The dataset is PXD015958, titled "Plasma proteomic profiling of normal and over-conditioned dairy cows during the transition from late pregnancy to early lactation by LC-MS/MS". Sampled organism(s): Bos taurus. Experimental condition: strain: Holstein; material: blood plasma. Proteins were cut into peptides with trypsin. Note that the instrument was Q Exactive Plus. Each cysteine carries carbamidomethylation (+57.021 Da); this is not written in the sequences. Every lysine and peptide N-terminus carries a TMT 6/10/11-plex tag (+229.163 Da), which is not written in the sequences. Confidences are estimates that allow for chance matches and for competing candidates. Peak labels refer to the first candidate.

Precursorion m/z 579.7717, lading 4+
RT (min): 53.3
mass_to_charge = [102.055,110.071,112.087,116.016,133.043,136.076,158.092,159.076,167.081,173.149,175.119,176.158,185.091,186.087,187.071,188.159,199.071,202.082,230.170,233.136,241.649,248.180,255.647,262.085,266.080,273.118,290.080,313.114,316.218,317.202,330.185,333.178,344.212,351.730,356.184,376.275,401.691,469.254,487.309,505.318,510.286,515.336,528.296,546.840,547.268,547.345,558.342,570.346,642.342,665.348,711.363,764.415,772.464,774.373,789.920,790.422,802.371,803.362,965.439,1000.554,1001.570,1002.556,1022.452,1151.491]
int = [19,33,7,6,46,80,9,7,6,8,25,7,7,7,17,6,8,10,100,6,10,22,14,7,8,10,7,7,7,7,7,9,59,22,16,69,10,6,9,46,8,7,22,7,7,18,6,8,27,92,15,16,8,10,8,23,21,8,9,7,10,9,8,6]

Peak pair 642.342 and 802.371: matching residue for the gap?
Between the peaks lies a gap of 160.029, matching cysteine (C) with carbamidomethylation, for which the residue mass is 160.031.

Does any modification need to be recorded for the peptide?
Negative.

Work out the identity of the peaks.
y1 +K 376.275, y2 +E 505.318, y3 +C 665.348, y3(2+) 333.178, y4 +V 764.415, b1 +N 344.212, b3 +PS 528.296, b4 +N 642.342, b5 +C 802.371, b6 +Y 965.439, b7 +G 1022.452, b8 +E 1151.491, y2-H2O 487.309, b3-H2O 510.286, a1 316.218, a5 774.373, int NA-CO 158.092, int GE-CO 159.076, int PS-H2O 167.081, int PS 185.091, int NA 186.087, int GE 187.071, int SN 202.082, int CE-CO 262.085, int SNA 273.118, int CE 290.080, immonium E 102.055, immonium C(cam) 133.043, immonium Y 136.076, cleaved tag 230.170

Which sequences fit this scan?
NPSNCYGEESNAVCEK 99%

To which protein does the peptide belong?
Alpha-2-macroglobulin (A2M, Q7SIH1), residues 274 to 289.